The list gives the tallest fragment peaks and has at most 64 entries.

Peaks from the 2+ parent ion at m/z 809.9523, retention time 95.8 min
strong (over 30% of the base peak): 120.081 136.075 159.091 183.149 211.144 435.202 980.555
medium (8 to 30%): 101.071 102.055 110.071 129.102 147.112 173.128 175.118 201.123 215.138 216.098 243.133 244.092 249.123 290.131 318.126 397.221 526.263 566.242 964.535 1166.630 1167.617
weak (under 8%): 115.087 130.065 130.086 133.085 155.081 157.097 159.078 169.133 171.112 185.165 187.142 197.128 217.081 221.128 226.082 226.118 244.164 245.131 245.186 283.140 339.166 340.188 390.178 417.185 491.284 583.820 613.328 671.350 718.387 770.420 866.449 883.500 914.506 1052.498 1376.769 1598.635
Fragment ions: 175.118 (y1 +R), 671.350 (y5), 770.420 (y6 +V), 883.500 (y7 +L), 980.555 (y8 +P), 1166.630 (y9 +W), 583.820 (y9^2), 1376.769 (y11 +PL), 243.133 (b2 +EI), 340.188 (b3 +P), 718.387 (b6-H2O), 102.055 (a1), 215.138 (a2), 397.221 (int PLW), 136.075 (imm. Y), 159.091 (imm. W)
Shortlist: {"EIPLWPLVYYGLR": "99%"}
Chemical formula: C81H119N17O18
Explained intensity: 41%
Protein: Nuclear pore protein (Nup93-2, Q9VFE7)
Protein's organism: Drosophila melanogaster
Precursor neutral mass: 1617.890 Da

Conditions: Sample organism: Drosophila melanogaster. For digestion, trypsin was used. Recorded with HCD fragmentation (instrument: Q Exactive).